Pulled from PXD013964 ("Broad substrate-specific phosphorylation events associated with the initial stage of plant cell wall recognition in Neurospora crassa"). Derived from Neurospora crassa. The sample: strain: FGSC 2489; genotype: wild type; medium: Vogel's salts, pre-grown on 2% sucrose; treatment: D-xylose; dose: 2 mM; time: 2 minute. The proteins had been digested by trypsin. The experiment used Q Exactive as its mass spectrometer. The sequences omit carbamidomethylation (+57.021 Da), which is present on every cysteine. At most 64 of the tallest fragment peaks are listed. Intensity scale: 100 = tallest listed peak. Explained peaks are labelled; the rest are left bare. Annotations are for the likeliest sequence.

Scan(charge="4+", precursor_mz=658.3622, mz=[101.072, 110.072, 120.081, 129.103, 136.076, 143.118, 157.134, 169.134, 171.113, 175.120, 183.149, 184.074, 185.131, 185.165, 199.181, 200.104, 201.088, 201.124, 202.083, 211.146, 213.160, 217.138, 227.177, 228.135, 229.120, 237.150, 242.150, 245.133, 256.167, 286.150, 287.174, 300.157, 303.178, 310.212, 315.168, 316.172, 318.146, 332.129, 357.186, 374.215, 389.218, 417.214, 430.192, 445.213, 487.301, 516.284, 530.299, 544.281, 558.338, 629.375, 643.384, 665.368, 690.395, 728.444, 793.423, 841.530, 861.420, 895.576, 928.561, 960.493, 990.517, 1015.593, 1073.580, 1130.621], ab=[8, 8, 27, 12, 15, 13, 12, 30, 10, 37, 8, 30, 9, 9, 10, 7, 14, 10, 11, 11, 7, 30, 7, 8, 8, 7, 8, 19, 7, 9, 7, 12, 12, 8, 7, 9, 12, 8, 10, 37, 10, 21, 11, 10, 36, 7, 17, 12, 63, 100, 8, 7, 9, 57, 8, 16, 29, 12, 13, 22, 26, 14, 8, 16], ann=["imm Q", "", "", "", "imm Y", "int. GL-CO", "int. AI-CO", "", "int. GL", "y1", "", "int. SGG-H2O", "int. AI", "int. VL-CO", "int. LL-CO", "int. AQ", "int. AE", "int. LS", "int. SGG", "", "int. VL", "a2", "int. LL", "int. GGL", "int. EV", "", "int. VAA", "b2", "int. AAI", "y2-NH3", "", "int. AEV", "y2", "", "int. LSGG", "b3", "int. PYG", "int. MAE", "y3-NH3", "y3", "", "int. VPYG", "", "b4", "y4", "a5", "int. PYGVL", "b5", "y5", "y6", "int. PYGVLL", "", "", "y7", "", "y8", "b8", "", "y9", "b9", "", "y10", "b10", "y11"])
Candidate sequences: {"LMAEVPYGVLLSGGLDSSLVAAIAQR": "99%"}
Modified residues: none; Calculated monoisotopic mass: 2629.4149 Da; Share of listed intensity explained: 81%; Backbone bonds with an ion: 18 of 25; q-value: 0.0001; Protein: asparagine synthase (glutamine-hydrolyzing) (NCU04303, Q1K728); Location: 225-250; Protein's organism: Neurospora crassa; Neutral mass: 2629.420 Da; Residues the ladder does not order: L1-M2, P6-G8, L11-L15